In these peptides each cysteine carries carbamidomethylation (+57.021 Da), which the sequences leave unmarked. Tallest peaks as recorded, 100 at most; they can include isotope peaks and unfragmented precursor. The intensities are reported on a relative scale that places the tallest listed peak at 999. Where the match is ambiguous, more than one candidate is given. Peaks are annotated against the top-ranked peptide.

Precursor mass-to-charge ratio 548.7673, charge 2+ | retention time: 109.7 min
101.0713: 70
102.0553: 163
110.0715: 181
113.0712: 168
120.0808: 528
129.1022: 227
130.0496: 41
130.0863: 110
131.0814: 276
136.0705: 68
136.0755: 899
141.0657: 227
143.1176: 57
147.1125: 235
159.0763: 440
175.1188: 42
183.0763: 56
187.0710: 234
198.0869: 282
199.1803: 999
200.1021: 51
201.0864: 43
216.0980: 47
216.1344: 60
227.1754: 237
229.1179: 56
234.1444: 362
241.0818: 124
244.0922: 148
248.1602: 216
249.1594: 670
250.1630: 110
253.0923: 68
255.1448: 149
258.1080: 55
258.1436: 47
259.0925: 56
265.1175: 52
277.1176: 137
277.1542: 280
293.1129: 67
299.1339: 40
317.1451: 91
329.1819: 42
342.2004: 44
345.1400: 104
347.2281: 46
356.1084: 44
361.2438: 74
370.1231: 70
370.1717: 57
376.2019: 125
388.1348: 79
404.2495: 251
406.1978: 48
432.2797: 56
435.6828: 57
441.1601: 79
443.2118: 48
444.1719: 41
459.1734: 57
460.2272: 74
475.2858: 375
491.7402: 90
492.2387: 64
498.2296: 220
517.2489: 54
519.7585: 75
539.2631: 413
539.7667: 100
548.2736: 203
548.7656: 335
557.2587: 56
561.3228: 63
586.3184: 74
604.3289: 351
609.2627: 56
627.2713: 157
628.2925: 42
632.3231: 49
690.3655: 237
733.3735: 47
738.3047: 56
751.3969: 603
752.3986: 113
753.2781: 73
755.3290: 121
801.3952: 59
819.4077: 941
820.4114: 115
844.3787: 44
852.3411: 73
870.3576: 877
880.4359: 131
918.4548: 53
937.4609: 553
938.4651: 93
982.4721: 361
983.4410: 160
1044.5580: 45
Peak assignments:
199.1803 → a2
870.3576 → y8
548.7656 → precursor^2+
227.1754 → b2
498.2296 → y5
110.0715 → imm(H)
102.0553 → imm(E)
983.4410 → y9
627.2713 → y6
255.1448 → y2
244.0922 → int(GAD)
755.3290 → y7
852.3411 → y8-H2O
101.0713 → imm(Q)
370.1717 → y3
435.6828 → y8^2+
609.2627 → y6-H2O
738.3047 → y7-NH3
258.1080 → int(EGA)
342.2004 → b3
Interpretation: LIDQEGADHV
Conf.: firm, 99%
Lower-ranked matches: none in contention
Mods: none
Formula: C46H73N13O18
Bonds covered: 7 of 9
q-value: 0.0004
From protein: BMA-CCO-1 (bma-cox-5b, A0A0J9Y6K2)
Protein's organism: Brugia malayi
Stretches of unproven order: G6-A7, H9-V10
Further peaks fit a co-eluting peptide: AQEDLAVANTNLEEK, 3+, precursor 548.94. Ions: y1 147.1125, b2 200.1021, b4 444.1719, b5 557.2587, b6 628.2925, y5 632.3231, y6 733.3735, y8 918.4548

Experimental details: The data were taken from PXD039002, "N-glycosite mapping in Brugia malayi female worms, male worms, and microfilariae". The biological material was derived from Brugia malayi. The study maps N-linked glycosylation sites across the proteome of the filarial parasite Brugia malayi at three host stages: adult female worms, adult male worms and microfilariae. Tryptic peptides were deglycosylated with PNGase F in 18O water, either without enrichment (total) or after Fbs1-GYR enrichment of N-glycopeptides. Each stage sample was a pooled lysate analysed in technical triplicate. Conditions of this sample: material: whole worms; time: adult male; treatment: PNGase F deglycosylation in 18O water; extract: total tryptic peptides (no enrichment). The peptides result from digestion with trypsin. The instrument used was Q Exactive.